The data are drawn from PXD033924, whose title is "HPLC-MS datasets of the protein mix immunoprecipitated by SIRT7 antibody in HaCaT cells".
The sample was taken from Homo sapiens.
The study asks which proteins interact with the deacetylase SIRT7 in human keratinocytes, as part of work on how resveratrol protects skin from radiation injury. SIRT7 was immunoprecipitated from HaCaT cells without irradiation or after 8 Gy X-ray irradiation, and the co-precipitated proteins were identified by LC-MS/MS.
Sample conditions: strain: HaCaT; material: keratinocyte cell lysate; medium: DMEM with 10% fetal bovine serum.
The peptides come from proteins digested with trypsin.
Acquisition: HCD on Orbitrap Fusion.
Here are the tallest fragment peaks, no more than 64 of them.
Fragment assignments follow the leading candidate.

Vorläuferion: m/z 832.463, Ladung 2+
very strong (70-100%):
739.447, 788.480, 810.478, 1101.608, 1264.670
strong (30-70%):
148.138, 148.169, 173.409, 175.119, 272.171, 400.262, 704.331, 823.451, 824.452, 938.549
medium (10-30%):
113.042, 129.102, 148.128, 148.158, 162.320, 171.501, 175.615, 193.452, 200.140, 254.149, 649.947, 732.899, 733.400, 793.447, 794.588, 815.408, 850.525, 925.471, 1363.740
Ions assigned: y1 at 175.119; b2 at 200.140; y2 at 272.171; b4 at 400.262; y12++ at 732.899; y12++ iso1 at 733.400; y6 at 739.447; y7-NH3 at 793.447; y7 at 810.478; p-H2O++ at 823.451; b8 at 925.471; y8 at 938.549; y9 at 1101.608; b11 at 1264.670; y11 at 1363.740
First choice: KATVYYQAPLEKPR
Estimated confidence: high
Lower-ranked matches: none found
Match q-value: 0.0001; From protein: ATPase family AAA domain-containing protein 2 (ATAD2, Q6PL18); Organism: Homo sapiens; Order taken from the database: K1-A2, P9-E11